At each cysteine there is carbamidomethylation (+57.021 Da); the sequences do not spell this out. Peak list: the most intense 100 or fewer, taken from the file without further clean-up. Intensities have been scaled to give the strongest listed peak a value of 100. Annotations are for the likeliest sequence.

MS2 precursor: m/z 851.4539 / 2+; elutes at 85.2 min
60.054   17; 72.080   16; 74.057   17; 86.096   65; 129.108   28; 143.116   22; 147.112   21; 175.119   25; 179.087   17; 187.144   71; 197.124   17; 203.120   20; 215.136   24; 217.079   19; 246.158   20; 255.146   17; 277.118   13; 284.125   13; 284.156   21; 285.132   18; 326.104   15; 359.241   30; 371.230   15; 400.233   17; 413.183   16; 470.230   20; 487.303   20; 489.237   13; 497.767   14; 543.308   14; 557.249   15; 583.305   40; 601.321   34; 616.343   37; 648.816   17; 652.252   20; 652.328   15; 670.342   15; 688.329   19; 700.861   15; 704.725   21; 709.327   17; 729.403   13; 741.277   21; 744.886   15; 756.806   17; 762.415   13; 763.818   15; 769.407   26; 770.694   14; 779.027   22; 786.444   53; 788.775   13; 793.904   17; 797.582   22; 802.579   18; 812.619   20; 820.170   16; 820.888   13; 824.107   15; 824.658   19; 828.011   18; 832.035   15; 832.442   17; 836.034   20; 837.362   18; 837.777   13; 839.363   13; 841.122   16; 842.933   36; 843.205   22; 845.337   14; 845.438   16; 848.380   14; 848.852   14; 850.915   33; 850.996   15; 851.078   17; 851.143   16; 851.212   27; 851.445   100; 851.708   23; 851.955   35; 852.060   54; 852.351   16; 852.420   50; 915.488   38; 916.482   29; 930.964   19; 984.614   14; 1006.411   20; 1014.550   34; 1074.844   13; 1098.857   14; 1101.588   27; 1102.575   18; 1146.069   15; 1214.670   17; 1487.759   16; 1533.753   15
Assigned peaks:
| m/z | ion |
|---|---|
| 175.119 | y1 |
| 246.158 | y2 |
| 359.241 | y3 |
| 487.303 | y4 |
| 616.343 | y5 |
| 786.444 | y7 |
| 915.488 | y8 |
| 1014.550 | y9 |
| 1101.588 | y10 |
| 1214.670 | y11 |
| 700.861 | y13²⁺ |
| 1487.759 | y14 |
| 215.136 | b2 |
| 601.321 | b6 |
| 284.156 | b3-H2O |
| 470.230 | b5-H2O |
| 583.305 | b6-H2O |
| 670.342 | b7-H2O |
| 769.407 | b8-H2O |
| 187.144 | a2 |
| 842.933 | parent-NH3²⁺ |
| 72.080 | V immonium |
| 86.096 | L/I immonium |
Potential peptides:
#1 TLSGELSVEGIEQLAR, confident
Chemical formula: C72H124N20O27
Calculated monoisotopic mass: 1700.8945 Da
Bond coverage: 12 of 15
From protein: Mechanosensitive ion channel (mscS, I3R3T0)

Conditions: The sample originates from Haloferax mediterranei ATCC 33500. Cleaved with trypsin. Peptide fragmentation: CID.